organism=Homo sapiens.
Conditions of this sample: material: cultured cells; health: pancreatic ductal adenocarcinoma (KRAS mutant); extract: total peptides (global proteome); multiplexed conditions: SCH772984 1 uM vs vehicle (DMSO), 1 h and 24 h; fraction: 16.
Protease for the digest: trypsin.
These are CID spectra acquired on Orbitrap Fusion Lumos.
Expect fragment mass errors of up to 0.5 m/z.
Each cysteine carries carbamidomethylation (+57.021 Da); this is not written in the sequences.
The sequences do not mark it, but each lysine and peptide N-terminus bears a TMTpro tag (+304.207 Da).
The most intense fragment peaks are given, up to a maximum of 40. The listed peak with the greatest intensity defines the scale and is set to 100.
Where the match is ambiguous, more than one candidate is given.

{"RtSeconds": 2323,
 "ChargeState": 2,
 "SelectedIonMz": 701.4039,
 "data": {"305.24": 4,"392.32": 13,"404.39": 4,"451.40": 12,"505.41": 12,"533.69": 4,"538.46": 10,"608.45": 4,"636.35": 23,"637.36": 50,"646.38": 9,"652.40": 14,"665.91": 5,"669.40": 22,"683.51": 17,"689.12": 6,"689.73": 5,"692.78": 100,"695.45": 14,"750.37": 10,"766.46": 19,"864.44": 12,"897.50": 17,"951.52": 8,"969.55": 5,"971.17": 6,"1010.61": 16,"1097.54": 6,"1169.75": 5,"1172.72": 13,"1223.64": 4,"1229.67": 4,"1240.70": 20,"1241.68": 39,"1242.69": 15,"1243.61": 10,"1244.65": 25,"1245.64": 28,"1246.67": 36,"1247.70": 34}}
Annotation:
ion	m/z
y1+	451.40
y2+	538.46
y3+	652.40
y4+	766.46
y5+	897.50
y6+	1010.61
b1+	392.32
b2+	505.41
b3+	636.35
b4+	750.37
b5+	864.44
b6+	951.52
a3+	608.45
precursor-H2O++	692.78
Peptide call: SLMNNSK
Reliability: 99%
Mods: only the fixed ones | Monoisotopic mass: 1400.7943 Da | Error: -0.7 ppm | Share of listed intensity explained: 41% | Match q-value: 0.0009 | Species: Homo sapiens | Observed mass: 1400.793 Da | Residues the ladder does not order: none